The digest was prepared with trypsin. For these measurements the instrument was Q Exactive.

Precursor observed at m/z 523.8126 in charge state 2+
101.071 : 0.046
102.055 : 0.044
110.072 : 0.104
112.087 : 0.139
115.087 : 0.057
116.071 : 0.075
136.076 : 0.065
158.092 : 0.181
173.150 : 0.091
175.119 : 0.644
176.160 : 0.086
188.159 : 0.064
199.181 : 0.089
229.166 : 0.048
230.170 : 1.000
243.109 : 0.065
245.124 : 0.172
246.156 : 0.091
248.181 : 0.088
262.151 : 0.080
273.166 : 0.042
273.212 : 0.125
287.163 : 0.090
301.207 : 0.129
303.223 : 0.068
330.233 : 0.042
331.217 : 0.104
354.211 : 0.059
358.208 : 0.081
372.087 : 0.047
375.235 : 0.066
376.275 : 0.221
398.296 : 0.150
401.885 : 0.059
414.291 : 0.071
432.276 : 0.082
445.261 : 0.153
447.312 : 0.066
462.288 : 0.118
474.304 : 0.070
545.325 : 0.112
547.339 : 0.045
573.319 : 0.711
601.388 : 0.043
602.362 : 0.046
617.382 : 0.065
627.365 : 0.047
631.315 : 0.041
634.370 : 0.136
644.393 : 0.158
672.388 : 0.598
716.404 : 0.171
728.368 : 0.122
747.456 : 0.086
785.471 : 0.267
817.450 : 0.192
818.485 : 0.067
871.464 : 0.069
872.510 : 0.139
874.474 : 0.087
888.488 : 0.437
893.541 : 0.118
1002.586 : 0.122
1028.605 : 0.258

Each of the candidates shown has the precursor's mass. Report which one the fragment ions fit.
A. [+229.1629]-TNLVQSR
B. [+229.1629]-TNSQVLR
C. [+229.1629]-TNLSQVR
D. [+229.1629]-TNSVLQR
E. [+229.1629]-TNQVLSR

E
How many b and y ions match? 8 for A, 6 for B, 6 for C, 6 for D and 12 for E.

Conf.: 0.99
Identified fragments: 175.119 = y1, 262.151 = y2, 375.235 = y3, 474.304 = y4, 602.362 = y5, 716.404 = y6, 331.217 = b1, 445.261 = b2, 573.319 = b3, 672.388 = b4, 785.471 = b5, 872.510 = b6, 158.092 = y1-NH3, 245.124 = y2-NH3, 358.208 = y3-NH3, 303.223 = a1, 545.325 = a3, 644.393 = a4, 101.071 = imm(Q), 112.087 = imm(R-NH3), 230.170 = intact tag